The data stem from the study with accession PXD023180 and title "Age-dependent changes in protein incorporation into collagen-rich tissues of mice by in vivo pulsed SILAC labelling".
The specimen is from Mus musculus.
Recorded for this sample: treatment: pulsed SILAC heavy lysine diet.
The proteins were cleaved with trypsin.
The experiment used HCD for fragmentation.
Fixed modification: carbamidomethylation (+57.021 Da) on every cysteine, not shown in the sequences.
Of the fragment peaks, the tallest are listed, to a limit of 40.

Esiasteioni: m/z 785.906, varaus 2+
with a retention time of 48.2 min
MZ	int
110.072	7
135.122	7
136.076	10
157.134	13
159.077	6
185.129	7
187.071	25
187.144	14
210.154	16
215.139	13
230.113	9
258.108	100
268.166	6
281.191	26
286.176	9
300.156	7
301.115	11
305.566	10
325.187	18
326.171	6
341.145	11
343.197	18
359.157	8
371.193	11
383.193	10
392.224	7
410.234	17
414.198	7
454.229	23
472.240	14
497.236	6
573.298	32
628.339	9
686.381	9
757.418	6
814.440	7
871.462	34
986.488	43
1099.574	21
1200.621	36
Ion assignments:
y1-H2O	135.122
imm Y	136.076
int AI-CO	157.134
a2	159.077
int AI	185.129
b2	187.071
int IT-CO	187.144
y2	210.154
int IT	215.139
a3	230.113
b3	258.108
int AIT-H2O	268.166
y3	281.191
int AIT	286.176
int DAI	300.156
int DGGA	301.115
a4	343.197
b4	371.193
y4-H2O	392.224
y4	410.234
b5-H2O	454.229
b5	472.240
y5	573.298
y6	686.381
y7	757.418
y8	814.440
y9	871.462
y10	986.488
y11	1099.574
y12	1200.621
Sequence: ADAITLDGGAIYEAGK[+6.0201]
Certainty: confident, 99%
Modifications: a heavy SILAC label on K16 | Molecular formula: C62[13C]6H109N17O25 | Monoisotopic mass: 1569.7982 Da | Matched intensity: 86% | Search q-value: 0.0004